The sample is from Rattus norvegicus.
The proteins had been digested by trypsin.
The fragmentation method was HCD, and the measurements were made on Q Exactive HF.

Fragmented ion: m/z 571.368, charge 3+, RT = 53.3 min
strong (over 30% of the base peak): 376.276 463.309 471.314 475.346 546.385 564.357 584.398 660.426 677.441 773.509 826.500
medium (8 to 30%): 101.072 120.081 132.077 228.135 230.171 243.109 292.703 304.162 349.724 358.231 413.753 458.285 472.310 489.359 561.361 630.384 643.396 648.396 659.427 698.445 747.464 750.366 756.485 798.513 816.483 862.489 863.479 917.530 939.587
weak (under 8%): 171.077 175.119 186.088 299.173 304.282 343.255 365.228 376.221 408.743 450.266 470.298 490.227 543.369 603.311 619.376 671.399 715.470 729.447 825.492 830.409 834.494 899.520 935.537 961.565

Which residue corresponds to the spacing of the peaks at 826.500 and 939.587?
The separation is 113.087, consistent with leucine or isoleucine (L/I) at residue mass 113.084.

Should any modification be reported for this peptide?
Yes, report a TMT 6/10/11-plex tag on the N-terminus and a TMT 6/10/11-plex tag on K11.

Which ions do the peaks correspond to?
376.276 -> y1+ +K(+229.16) | 475.346 -> y2+ +V | 546.385 -> y3+ +A | 660.426 -> y4+ +N | 773.509 -> y5+ +L | 358.231 -> b1+ +(+229.16)-Q | 471.314 -> b2+ +L | 584.398 -> b3+ +L | 698.445 -> b4+ +N | 826.500 -> b5+ +Q | 939.587 -> b6+ +I | 643.396 -> y4-NH3+ | 756.485 -> y5-NH3+ | 186.088 -> internal-NA | 228.135 -> internal-LN | 243.109 -> internal-NQ | 299.173 -> internal-LNA | 101.072 -> imm(Q) | 230.171 -> tag ion

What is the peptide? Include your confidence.
(+229.16)-QLLNQILNAVK(+229.16) (0.99)
Looks chimeric with: (+229.16)-FLASVSTVLTSK(+229.16), charge 3, m/z 571.02; its peaks: 463.309 -> y2+ | 561.361 -> b3+ | 564.357 -> y3+ | 648.396 -> b4+ | 677.441 -> y4+ | 747.464 -> b5+ | 834.494 -> b6+ | 935.537 -> b7+